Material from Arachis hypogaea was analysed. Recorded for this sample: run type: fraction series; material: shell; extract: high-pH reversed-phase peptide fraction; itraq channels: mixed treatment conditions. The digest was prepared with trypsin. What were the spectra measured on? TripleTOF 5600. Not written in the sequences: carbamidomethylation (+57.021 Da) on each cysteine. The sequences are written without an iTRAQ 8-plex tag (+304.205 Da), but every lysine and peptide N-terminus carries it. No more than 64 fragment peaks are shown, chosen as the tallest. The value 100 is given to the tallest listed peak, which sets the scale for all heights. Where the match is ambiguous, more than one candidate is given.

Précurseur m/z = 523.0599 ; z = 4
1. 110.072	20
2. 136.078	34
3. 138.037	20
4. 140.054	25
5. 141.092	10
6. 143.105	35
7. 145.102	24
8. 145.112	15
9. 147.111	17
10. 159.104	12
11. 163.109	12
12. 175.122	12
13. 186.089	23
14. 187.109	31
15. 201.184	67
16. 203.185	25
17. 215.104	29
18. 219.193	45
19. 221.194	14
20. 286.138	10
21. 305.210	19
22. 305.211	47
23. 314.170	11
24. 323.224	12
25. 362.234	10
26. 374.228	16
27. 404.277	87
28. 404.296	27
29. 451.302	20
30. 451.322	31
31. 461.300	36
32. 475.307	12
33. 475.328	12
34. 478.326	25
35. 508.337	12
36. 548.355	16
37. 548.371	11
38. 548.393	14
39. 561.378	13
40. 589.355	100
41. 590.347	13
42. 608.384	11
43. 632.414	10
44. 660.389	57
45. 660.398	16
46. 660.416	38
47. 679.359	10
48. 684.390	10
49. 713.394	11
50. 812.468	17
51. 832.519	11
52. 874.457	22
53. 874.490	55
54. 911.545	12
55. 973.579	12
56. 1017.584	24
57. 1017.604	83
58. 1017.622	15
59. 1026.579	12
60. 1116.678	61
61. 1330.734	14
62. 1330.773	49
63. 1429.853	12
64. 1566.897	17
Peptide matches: {"VGQAVDVVGQAGRPK": "99%"}
Modified residues: only the fixed ones; Monoisotopic mass: 2088.2265 Da; Precursor error: -7.6 ppm; Matched intensity: 40%; Backbone bonds with an ion: 11 of 14; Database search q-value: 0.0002; Protein's organism: Arachis hypogaea; Residues whose order the peaks leave open: G9-Q10, A11-R13
Fragment annotation:
1. 110.072	20 (?)
2. 136.078	34 (?)
3. 138.037	20 (?)
4. 140.054	25 (?)
5. 141.092	10 (?)
6. 143.105	35 (?)
7. 145.102	24 (?)
8. 145.112	15 (?)
9. 147.111	17 (?)
10. 159.104	12 (?)
11. 163.109	12 (?)
12. 175.122	12 (?)
13. 186.089	23 (?)
14. 187.109	31 (?)
15. 201.184	67 (?)
16. 203.185	25 (?)
17. 215.104	29 (?)
18. 219.193	45 (?)
19. 221.194	14 (?)
20. 286.138	10 (internal-AVD)
21. 305.210	19 (?)
22. 305.211	47 (whole tag)
23. 314.170	11 (internal-VDV)
24. 323.224	12 (?)
25. 362.234	10 (?)
26. 374.228	16 (?)
27. 404.277	87 (b(1))
28. 404.296	27 (?)
29. 451.302	20 (?)
30. 451.322	31 (y(1))
31. 461.300	36 (b(2))
32. 475.307	12 (?)
33. 475.328	12 (?)
34. 478.326	25 (?)
35. 508.337	12 (?)
36. 548.355	16 (?)
37. 548.371	11 (y(2))
38. 548.393	14 (?)
39. 561.378	13 (?)
40. 589.355	100 (b(3))
41. 590.347	13 (?)
42. 608.384	11 (y(9) 2+)
43. 632.414	10 (?)
44. 660.389	57 (?)
45. 660.398	16 (b(4))
46. 660.416	38 (?)
47. 679.359	10 (?)
48. 684.390	10 (?)
49. 713.394	11 (?)
50. 812.468	17 (?)
51. 832.519	11 (y(5))
52. 874.457	22 (?)
53. 874.490	55 (b(6))
54. 911.545	12 (?)
55. 973.579	12 (b(7))
56. 1017.584	24 (?)
57. 1017.604	83 (y(7))
58. 1017.622	15 (?)
59. 1026.579	12 (?)
60. 1116.678	61 (y(8))
61. 1330.734	14 (?)
62. 1330.773	49 (y(10))
63. 1429.853	12 (y(11))
64. 1566.897	17 (?)